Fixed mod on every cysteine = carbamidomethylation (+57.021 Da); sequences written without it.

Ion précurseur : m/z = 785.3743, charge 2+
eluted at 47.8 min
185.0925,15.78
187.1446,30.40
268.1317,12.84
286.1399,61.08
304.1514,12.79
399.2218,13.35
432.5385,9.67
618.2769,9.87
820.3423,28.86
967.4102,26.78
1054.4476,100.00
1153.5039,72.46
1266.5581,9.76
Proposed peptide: TTTIVSFSDDEQAR (90%)
Modifications: none | Mass error: +1.4 ppm | Explained intensity: 84% | Cleavages seen: 6 of 13
Interpreted peaks:
mz,ion
185.0925,b2-18
286.1399,b3-18
304.1514,b3
399.2218,b4-18
618.2769,y5
820.3423,y7
967.4102,y8
1054.4476,y9
1153.5039,y10

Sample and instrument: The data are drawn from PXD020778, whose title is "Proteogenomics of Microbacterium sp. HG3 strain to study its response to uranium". The analysed material came from Microbacterium sp. Proteins were subjected to digestion with trypsin. The mass spectrometer was Q Exactive HF.